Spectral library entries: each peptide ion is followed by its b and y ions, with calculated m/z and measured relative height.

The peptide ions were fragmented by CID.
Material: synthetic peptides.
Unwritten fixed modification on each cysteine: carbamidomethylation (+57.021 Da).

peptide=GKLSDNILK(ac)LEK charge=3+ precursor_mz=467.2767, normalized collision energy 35
[147.113, 70] y1
[195.123, 10] y3^2+
[276.155, 180] y2
[280.176, 30] y4^2+
[336.718, 20] y5^2+
[364.701, 999] b7^2+
[386.240, 140] b4
[389.239, 30] y3
[393.260, 210] y6^2+
[450.282, 100] y7^2+
[506.295, 20] b9^2+
[507.795, 20] y8^2+
[559.345, 20] y4
[562.837, 40] b10^2+
[607.853, 30] y10^2+
[615.310, 939] b6
[627.359, 370] b11^2+
[728.394, 100] b7
[785.513, 280] y6

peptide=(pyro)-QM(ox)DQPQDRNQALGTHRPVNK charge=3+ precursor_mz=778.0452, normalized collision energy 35
[259.075, 96] b2
[261.156, 32] y2
[374.102, 106] b3
[375.722, 21] y6^2+
[426.246, 53] y7^2+
[454.757, 117] y8^2+
[457.277, 106] y4
[499.703, 32] b8^2+
[502.160, 128] b4
[511.299, 64] y9^2+
[546.817, 53] y10^2+
[556.725, 74] b9^2+
[599.213, 74] b5
[610.847, 191] y11^2+
[613.378, 138] y5
[620.754, 276] b10^2+
[656.273, 255] b11^2+
[667.868, 43] y12^2+
[712.815, 64] b12^2+
[727.272, 64] b6
[741.326, 43] b13^2+
[745.919, 946] y13^2+
[750.437, 999] y6
[791.849, 11] b14^2+
[803.432, 96] y14^2+
[842.299, 64] b7
[851.485, 213] y7
[860.379, 117] b15^2+
[867.461, 21] y15^2+
[908.506, 383] y8
[915.988, 861] y16^2+
[938.429, 266] b16^2+
[986.956, 21] b17^2+
[998.400, 53] b8
[1021.590, 191] y9
[1036.490, 138] b18^2+
[1037.531, 64] y18^2+
[1092.627, 85] y10
[1093.511, 266] b19^2+
[1111.048, 21] y19^2+
[1112.443, 74] b9
[1240.501, 32] b10
[1311.538, 85] b11
[1424.622, 21] b12

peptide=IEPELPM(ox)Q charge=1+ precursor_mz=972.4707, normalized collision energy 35
[391.165, 360] y3
[504.249, 180] y4
[582.313, 20] b5
[730.344, 999] y6
[826.401, 30] b7
[859.387, 30] y7

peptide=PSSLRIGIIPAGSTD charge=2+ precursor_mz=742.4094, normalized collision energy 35
[379.146, 10] y4
[541.309, 30] b5
[547.236, 739] y6
[553.340, 30] b11^2+
[581.851, 40] b12^2+
[625.367, 80] b13^2+
[654.393, 60] b6
[660.320, 190] y7
[675.891, 180] b14^2+
[693.883, 20] y14^2+
[711.415, 60] b7
[824.499, 210] b8
[830.425, 20] y9
[937.583, 999] b9
[943.509, 30] y10
[1034.636, 10] b10
[1099.611, 30] y11
[1105.673, 40] b11
[1162.694, 30] b12
[1212.695, 10] y12
[1249.726, 20] b13

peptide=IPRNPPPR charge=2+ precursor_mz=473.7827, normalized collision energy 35
[175.119, 121] y1
[211.144, 40] b2
[272.172, 61] y2
[289.674, 30] b5^2+
[338.200, 20] b6^2+
[367.245, 212] b3
[368.714, 394] y6^2+
[369.224, 81] y3
[386.727, 61] b7^2+
[417.241, 424] y7^2+
[466.277, 999] y4
[481.288, 313] b4
[578.341, 91] b5
[580.320, 464] y5
[772.446, 121] b7
[833.474, 10] y7

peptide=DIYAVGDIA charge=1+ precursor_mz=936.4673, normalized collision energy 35
[463.219, 30] b4
[474.256, 30] y5
[545.293, 20] y6
[562.287, 90] b5
[619.309, 30] b6
[708.356, 140] y7
[734.336, 160] b7
[847.420, 999] b8

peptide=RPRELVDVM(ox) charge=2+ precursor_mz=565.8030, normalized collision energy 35
[254.161, 40] b2
[265.122, 10] y2
[376.232, 30] b6^2+
[410.262, 20] b3
[433.746, 999] b7^2+
[483.280, 80] b8^2+
[866.484, 20] b7
[877.445, 30] y7

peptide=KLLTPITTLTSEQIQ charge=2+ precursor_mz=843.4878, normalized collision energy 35
[260.160, 50] y2
[355.270, 60] b3
[388.219, 60] y3
[456.318, 390] b4
[517.262, 10] y4
[541.845, 40] b10^2+
[553.371, 20] b5
[585.361, 70] b11^2+
[604.294, 60] y5
[649.882, 90] b12^2+
[666.455, 210] b6
[705.341, 450] y6
[713.911, 350] b13^2+
[767.503, 170] b7
[770.453, 999] b14^2+
[818.425, 150] y7
[868.550, 110] b8
[919.473, 130] y8
[981.634, 270] b9
[1020.521, 170] y9
[1082.682, 190] b10
[1133.605, 40] y10
[1169.714, 80] b11
[1230.658, 390] y11
[1298.757, 190] b12
[1331.705, 120] y12
[1426.815, 250] b13
[1444.789, 30] y13
[1539.899, 210] b14

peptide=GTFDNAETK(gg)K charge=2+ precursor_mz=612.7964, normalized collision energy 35
[306.145, 10] b3
[389.251, 170] y2
[402.714, 100] y6^2+
[421.172, 140] b4
[460.228, 40] y7^2+
[490.298, 490] y3
[533.762, 999] y8^2+
[535.215, 110] b5
[539.744, 20] b9^2+
[584.286, 350] y9^2+
[606.252, 40] b6
[619.341, 190] y4
[690.378, 390] y5
[735.294, 60] b7
[804.421, 450] y6
[836.342, 30] b8
[919.448, 400] y7
[1066.516, 90] y8
[1078.480, 180] b9

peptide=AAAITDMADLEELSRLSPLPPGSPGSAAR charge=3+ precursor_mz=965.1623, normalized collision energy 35
[327.203, 10] b4
[400.206, 40] y9^2+
[428.250, 10] b5
[448.733, 659] y10^2+
[461.247, 10] y5
[543.277, 20] b6
[553.801, 160] y12^2+
[558.299, 90] y6
[597.317, 140] y13^2+
[645.331, 30] y7
[653.859, 20] y14^2+
[674.318, 20] b7
[702.353, 50] y8
[731.910, 80] y15^2+
[745.355, 30] b8
[775.426, 100] y16^2+
[794.388, 160] b15^2+
[799.406, 120] y9
[831.968, 40] y17^2+
[850.930, 150] b16^2+
[860.382, 60] b9
[894.446, 699] b17^2+
[896.458, 999] y10
[942.972, 80] b18^2+
[973.466, 20] b10
[999.514, 380] b19^2+
[1009.543, 60] y11
[1017.553, 40] y20^2+
[1048.041, 50] b20^2+
[1075.066, 80] y21^2+
[1096.567, 20] b21^2+
[1102.509, 40] b11
[1106.595, 639] y12
[1110.585, 110] y22^2+
[1125.078, 40] b22^2+
[1168.594, 50] b23^2+
[1176.105, 40] y23^2+
[1193.627, 140] y13
[1217.120, 20] b24^2+
[1231.551, 40] b12
[1233.618, 160] y24^2+
[1245.631, 30] b25^2+
[1284.142, 370] y25^2+
[1289.147, 20] b26^2+
[1306.711, 40] y14
[1324.665, 20] b27^2+
[1340.684, 50] y26^2+
[1344.635, 50] b13
[1360.184, 10] b28^2+
[1376.203, 30] y27^2+
[1431.667, 40] b14
[1587.768, 40] b15
[1700.852, 60] b16
[1787.884, 140] b17
[1998.021, 80] b19

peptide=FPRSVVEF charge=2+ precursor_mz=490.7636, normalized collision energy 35
[166.086, 400] y1
[245.128, 70] b2
[294.169, 10] b5^2+
[295.129, 150] y2
[343.703, 90] b6^2+
[368.703, 50] y6^2+
[394.197, 250] y3
[401.230, 60] b3
[408.224, 829] b7^2+
[417.229, 70] y7^2+
[580.298, 20] y5
[587.330, 180] b5
[686.398, 939] b6
[736.399, 50] y6
[815.441, 999] b7
[833.452, 40] y7

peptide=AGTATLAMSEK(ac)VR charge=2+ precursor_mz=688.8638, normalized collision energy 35
[274.187, 160] y2
[301.151, 30] b4
[402.198, 60] b5
[444.293, 370] y3
[488.268, 20] y8^2+
[515.282, 260] b6
[538.792, 30] y9^2+
[552.274, 10] b11^2+
[573.336, 450] y4
[574.311, 210] y10^2+
[586.320, 240] b7
[624.834, 70] y11^2+
[660.367, 849] y5
[717.360, 220] b8
[791.408, 879] y6
[804.392, 140] b9
[862.445, 999] y7
[933.435, 110] b10
[975.529, 310] y8
[1076.577, 200] y9
[1103.540, 160] b11
[1147.614, 10] y10
[1202.609, 430] b12

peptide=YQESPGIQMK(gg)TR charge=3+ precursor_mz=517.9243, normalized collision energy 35
[175.119, 150] y1
[259.656, 70] y3^2+
[276.167, 280] y2
[292.129, 440] b2
[325.176, 150] y4^2+
[389.205, 250] y5^2+
[421.172, 200] b3
[445.747, 160] y6^2+
[474.258, 210] y7^2+
[508.204, 519] b4
[522.785, 390] y8^2+
[566.301, 360] y9^2+
[605.257, 80] b5
[630.822, 999] y10^2+
[638.803, 110] b10^2+
[649.345, 709] y4
[662.278, 519] b6
[689.327, 240] b11^2+
[694.851, 90] y11^2+
[775.362, 250] b7
[777.404, 430] y5
[890.488, 20] y6
[903.421, 110] b8
[947.509, 20] y7
[1044.562, 10] y8

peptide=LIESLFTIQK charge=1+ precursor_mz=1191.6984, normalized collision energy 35
[356.218, 113] b3
[388.255, 151] y3
[443.250, 320] b4
[489.303, 923] y4
[556.334, 452] b5
[636.372, 942] y5
[703.403, 264] b6
[749.456, 434] y6
[804.450, 641] b7
[836.488, 999] y7
[917.534, 264] b8
[965.530, 547] y8
[1045.593, 189] b9
[1078.614, 57] y9